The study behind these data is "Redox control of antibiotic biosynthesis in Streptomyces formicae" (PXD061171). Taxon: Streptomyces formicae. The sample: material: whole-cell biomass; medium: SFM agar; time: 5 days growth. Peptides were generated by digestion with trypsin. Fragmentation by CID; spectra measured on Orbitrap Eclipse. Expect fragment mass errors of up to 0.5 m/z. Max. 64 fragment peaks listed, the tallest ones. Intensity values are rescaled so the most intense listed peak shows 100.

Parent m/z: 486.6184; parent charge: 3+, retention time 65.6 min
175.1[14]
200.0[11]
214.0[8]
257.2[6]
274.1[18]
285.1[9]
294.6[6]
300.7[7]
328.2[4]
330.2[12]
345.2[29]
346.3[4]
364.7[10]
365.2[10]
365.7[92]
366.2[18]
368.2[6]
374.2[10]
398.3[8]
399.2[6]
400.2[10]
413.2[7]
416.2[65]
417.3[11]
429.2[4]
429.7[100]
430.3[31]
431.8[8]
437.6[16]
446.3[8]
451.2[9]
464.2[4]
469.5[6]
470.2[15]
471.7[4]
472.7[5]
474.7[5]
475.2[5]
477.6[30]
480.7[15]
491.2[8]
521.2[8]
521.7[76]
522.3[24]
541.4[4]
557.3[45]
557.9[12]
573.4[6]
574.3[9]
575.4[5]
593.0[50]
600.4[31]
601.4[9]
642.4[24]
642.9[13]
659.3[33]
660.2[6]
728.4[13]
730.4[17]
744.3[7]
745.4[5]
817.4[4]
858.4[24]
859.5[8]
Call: [+304.2071]-DAPAAQLAAAVR [99%]
Molecular formula: C57[13C]7H109N17[15N]2O19
Monoisotopic mass: 1456.8323 Da
Intensity explained: 69%
Bond coverage: 8 of 11
From protein: Putative two-component system response regulator (KY5_5237, A0A291QFN5)
Protein's organism: Streptomyces formicae
Observed mass: 1456.833 Da
Order not fixed by the main ion series: D1-A2, P3-A4, L7-A8
Explained peaks:
175.1 y1
257.2 y2-17
274.1 y2
300.7 y6^2+
328.2 y3-17
345.2 y3
364.7 y7^2+
365.7 b5^2+
398.3 y4-18
400.2 y8^2+
416.2 y4
417.3 y4 isotope
429.7 b6^2+
470.2 y5-17
480.7 parent-18^3+
491.2 b2
521.7 b8^2+
557.3 b9^2+
593.0 b10^2+
600.4 y6
601.4 y6 isotope
642.4 b11^2+
659.3 b4
660.2 b4 isotope
728.4 y7
730.4 b5
858.4 b6
859.5 b6 isotope